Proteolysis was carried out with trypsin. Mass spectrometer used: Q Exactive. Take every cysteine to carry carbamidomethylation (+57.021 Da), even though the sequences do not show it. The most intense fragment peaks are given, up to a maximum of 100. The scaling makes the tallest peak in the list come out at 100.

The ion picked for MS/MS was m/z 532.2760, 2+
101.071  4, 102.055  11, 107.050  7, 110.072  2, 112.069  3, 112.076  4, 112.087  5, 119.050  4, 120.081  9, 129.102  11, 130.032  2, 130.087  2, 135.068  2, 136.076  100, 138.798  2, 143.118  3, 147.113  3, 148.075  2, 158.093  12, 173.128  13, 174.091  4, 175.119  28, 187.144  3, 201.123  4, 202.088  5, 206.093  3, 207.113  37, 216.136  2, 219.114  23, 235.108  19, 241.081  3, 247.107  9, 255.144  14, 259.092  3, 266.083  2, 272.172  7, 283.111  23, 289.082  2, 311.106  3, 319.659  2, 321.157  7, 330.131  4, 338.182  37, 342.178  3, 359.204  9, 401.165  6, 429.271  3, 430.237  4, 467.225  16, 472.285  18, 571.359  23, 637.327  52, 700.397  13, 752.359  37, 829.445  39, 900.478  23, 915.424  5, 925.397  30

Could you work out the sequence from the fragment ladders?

In neutral form, the 2+ precursor at m/z 532.2760 has a mass of 1062.537 Da.

y-ion series, C-terminus onward, starting at 19.018 (water plus a proton):
y1 175.119: +156.101 = R
y2 272.172: +97.053 = P
y3 359.204: +87.032 = S
y4 472.285: +113.081 = L/I
y5 571.359: +99.074 = V
y6 700.397: +129.038 = E
y7 829.445: +129.048 = E
y8 900.478: +71.033 = A
The gap from the last y ion to the whole peptide (MH+) is 163.07, which corresponds to Y

The peptide matched here is YAEEVLSPR; its mass is calculated as 1062.535 Da. The masses do not tell L from I, so that choice is not read from the ladders.

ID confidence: 0.99
Peak annotations: 175.119 is y1 +R; 272.172 is y2 +P; 359.204 is y3 +S; 472.285 is y4 +L; 571.359 is y5 +V; 700.397 is y6 +E; 829.445 is y7 +E; 900.478 is y8 +A; 235.108 is b2 +YA; 158.093 is y1-NH3; 255.144 is y2-NH3; 342.178 is y3-NH3; 207.113 is a2; 173.128 is LS-CO internal; 201.123 is LS internal; 241.081 is EE-H2O internal; 259.092 is EE internal; 330.131 is AEE internal; 102.055 is E immonium; 112.087 is R-NH3 immonium; 136.076 is Y immonium
Probably mixed in: M[Oxidation]YDGIEYR [z=2] - 311.106 is b2; 338.182 is y2; 467.225 is y3; 637.327 is y5; 752.359 is y6; 915.424 is y7